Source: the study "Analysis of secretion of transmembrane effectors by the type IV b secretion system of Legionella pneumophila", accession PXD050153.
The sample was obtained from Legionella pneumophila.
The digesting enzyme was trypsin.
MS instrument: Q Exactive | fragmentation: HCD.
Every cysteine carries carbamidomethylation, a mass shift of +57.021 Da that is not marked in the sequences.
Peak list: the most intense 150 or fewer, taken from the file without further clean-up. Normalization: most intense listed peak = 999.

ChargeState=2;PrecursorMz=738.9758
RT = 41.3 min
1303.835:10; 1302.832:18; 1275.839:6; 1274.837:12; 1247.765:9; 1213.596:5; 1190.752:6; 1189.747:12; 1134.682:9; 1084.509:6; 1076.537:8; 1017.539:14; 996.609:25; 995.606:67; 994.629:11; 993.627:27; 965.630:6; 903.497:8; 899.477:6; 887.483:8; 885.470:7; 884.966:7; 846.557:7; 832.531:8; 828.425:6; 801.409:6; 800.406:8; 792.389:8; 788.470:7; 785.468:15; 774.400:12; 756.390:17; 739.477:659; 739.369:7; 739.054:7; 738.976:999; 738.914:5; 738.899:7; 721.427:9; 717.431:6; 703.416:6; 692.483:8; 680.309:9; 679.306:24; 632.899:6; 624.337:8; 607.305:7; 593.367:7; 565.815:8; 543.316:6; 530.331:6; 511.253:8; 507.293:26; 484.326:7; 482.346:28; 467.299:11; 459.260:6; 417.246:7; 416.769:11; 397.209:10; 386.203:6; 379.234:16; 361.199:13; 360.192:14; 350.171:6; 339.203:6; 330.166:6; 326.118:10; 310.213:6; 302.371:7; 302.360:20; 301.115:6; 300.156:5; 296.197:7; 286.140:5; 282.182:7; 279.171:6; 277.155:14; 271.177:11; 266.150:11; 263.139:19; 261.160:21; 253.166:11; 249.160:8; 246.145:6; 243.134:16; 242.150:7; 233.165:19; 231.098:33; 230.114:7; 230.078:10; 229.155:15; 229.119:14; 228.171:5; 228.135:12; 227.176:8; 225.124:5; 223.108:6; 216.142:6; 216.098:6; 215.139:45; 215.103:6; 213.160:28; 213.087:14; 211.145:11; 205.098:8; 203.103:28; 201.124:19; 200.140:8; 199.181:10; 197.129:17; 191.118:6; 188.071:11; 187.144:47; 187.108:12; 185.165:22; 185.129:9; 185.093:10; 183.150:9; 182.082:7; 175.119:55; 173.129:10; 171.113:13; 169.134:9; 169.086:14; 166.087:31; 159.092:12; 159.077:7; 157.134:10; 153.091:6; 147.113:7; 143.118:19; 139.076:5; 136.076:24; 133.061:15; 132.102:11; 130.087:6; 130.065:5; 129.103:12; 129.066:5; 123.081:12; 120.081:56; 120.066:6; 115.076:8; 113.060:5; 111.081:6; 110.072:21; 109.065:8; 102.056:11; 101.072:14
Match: IVIRPLPGFPVIR, high, 99%
Modified residues: none | Chemical formula: C72H121N19O14 | Explained intensity: 62% | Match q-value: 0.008 | Residues the ladder does not order: I1-V2, I3-R4, P5-L6, P7-G8, P10-V11
Peak assignments:
| m/z | ion |
|---|---|
| 120.081 | immonium F |
| 175.119 | y1 |
| 185.165 | a2 |
| 213.160 | b2 |
| 271.177 | y2-NH3 |
| 310.213 | int. PVI |
| 467.299 | y4-NH3 |
| 482.346 | b4 |
| 484.326 | y4 |
| 632.899 | y11²⁺ |
| 692.483 | b6 |
| 738.976 | prec²⁺ |
| 739.477 | prec²⁺ isotope |
| 785.468 | y7 |
| 846.557 | b8 |
| 965.630 | a9 |
| 993.627 | b9 |
| 994.629 | b9 isotope |
| 995.606 | y9 |
| 996.609 | y9 isotope |
| 1134.682 | y10-NH3 |
| 1189.747 | b11 |
| 1190.752 | b11 isotope |
| 1247.765 | y11-NH3 |
| 1274.837 | a12 |
| 1275.839 | a12 isotope |
| 1302.832 | b12 |
| 1303.835 | b12 isotope |